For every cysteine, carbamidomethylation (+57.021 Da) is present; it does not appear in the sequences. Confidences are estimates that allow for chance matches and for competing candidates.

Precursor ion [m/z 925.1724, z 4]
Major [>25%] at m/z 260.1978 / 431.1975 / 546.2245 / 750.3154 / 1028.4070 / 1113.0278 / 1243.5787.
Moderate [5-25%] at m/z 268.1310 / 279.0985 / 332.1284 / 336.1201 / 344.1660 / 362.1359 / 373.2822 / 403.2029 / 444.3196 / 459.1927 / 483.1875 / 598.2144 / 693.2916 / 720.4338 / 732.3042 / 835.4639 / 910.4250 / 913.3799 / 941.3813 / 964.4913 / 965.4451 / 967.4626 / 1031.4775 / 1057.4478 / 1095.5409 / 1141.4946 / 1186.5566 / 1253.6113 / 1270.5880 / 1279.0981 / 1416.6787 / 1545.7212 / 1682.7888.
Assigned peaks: y2 (260.1978), b3-CH4SO (268.1310), internal YD (279.0985), b3 (332.1284), internal GYD (336.1201), internal PM[+15.9949]V (344.1660), y3 (373.2822), a4 (403.2029), b4 (431.1975), y4 (444.3196), internal PM[+15.9949]VD (459.1927), internal DFGY (483.1875), b5 (546.2245), b6 (693.2916), y6 (720.4338), b7-H2O (732.3042), b7 (750.3154), y7 (835.4639), y15++ (910.4250), b8 (913.3799), y8 (964.4913), b9 (1028.4070), y17++ (1031.4775), y9 (1095.5409), y18++ (1113.0278), b10 (1141.4946), y19++ (1186.5566), y20++ (1243.5787), y11 (1253.6113), y21-NH3++ (1270.5880), y21++ (1279.0981), y12 (1416.6787), y13 (1545.7212), y14 (1682.7888)
Potential peptides:
* SPM[+15.9949]VDFGYDIANFYEIHHEYGTMEDFEALLK	secure
PTMs: oxidation on M3
Calculated mass: 3696.6429 Da
Precursor error: +4.8 ppm
Explained intensity: 91%
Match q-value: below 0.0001
From protein: alpha-glucosidase (BmMal1, H9J0L9)
Organism: Bombyx mori
Order not fixed by the main ion series: S1-M3, E15-I16, G21-T22, F26-E27, L30-K31

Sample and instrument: The sample under study is from Bombyx mori. The proteins were cleaved with trypsin. Mass spectrometer: Orbitrap Exploris 480. Fragmentation method: HCD.